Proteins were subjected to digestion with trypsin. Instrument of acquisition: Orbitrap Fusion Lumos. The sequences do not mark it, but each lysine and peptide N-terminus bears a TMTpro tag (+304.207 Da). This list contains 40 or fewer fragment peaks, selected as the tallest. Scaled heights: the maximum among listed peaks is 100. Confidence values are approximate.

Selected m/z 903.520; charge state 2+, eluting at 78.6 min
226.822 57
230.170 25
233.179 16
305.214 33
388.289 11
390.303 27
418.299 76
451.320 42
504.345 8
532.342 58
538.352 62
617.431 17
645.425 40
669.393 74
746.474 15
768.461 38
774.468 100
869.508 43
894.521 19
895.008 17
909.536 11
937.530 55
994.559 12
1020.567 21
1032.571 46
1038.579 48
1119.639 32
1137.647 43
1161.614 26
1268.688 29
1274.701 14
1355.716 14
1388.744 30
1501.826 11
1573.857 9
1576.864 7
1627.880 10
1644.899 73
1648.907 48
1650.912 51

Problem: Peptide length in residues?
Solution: It has 10 residues.

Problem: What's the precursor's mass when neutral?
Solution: From (m/z − 1.00728) × 2 we get 1805.025 Da.

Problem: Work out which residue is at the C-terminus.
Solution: Lysine, symbol K.

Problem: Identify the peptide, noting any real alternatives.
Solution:
* LNLEYTVMSK: high, 99%

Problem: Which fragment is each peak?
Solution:
* 774.468 = b4
* 418.299 = b1
* 669.393 = y3
* 538.352 = y2
* 532.342 = b2
* 937.530 = b5
* 1038.579 = b6
* 1032.571 = y6
* 869.508 = y5
* 1137.647 = b7
* 451.320 = y1
* 645.425 = b3
* 768.461 = y4
* 305.214 = tag ion
* 1119.639 = b7-H2O
* 1388.744 = y9
* 1268.688 = b8
* 390.303 = a1
* 1161.614 = y7
* 1020.567 = b6-H2O
* 894.521 = p-H2O 2+
* 617.431 = a3
* 895.008 = p-NH3 2+
* 746.474 = a4
* 1274.701 = y8
* 1355.716 = b9
* 909.536 = a5
* 504.345 = a2

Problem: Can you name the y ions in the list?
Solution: y1, y2, y3, y4, y5, y6, y7, y8 and y9.

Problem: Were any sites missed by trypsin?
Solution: No.